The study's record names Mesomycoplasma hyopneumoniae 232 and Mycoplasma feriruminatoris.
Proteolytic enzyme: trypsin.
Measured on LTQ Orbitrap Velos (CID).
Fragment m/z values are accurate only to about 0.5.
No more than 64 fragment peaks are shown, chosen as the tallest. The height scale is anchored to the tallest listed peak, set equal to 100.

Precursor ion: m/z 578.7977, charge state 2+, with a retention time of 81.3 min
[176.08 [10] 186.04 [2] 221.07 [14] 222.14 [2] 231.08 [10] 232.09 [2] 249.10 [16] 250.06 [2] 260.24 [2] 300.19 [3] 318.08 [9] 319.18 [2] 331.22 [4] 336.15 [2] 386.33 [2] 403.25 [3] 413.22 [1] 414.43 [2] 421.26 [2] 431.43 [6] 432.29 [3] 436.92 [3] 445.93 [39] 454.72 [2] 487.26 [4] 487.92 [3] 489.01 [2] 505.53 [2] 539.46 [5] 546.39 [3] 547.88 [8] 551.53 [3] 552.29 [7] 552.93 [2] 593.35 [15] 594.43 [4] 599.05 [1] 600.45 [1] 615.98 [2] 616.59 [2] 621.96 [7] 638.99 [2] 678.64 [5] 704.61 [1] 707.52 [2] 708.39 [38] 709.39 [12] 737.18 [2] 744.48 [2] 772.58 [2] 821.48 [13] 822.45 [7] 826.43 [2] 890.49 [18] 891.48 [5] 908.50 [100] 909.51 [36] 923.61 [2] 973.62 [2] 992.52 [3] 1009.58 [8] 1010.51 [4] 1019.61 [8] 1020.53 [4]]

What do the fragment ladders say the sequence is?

Precursor neutral mass is 1155.581 Da (m/z 578.7977, charge state 2+).

Beginning at water plus a proton (19.018), read the y ions from the C-terminus:
y2 260.24: +241.22 = a gap, perhaps K/Q + L/I
y3 331.22: +70.98 = A
y5 593.35: +262.13 = a gap, perhaps D + F, or D + M(+15.99), or M + M, or V + Y
y6 708.39: +115.04 = D
y7 821.48: +113.09 = L/I
y8 908.50: +87.02 = S
y9 1009.58: +101.08 = T
Remaining mass between the last y ion and MH+: 147.01 = F

Reading the b ions from the N-terminus, with a proton (1.007) as the start:
b2 249.10: +248.09 = a gap, perhaps F + T, or M(+15.99) + T
b(n) 826.43: +577.33 = a stretch that the mass alone does not identify
b(n) 1010.51: +184.08 = a gap, perhaps A + L/I, or P + S
Remaining mass between the last b ion and MH+ - H2O: 128.07 = K/Q

Between the cleavages of b 1010.51 and y 260.24, by the precursor mass: 113.15 = L/I

Putting the steps together: FTSLD<262.13>AL(K/Q). This is not a full sequence. L stands for leucine or isoleucine, which have the same mass.

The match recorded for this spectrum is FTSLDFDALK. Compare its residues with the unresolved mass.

262.13 Da is FD, whose residues add up to 262.095.
Whole peptide: calculated 1155.581 Da, measured 1155.581.

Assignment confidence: secure, 99%
Ion assignments: y2 at 260.24 | y3 at 331.22 | y5 at 593.35 | y6 at 708.39 | y7 at 821.48 | y8 at 908.50 | y9 at 1009.58 | b2 at 249.10 | b7 at 826.43 | b9 at 1010.51 | y8-H2O at 890.49 | y8-H2O 2+ at 445.93 | b2-H2O at 231.08 | b3-H2O at 318.08 | b5-H2O at 546.39 | a2 at 221.07 | a4 at 421.26 | y5 isotope at 594.43 | y6 isotope at 709.39 | y7 isotope at 822.45 | y8 isotope at 909.51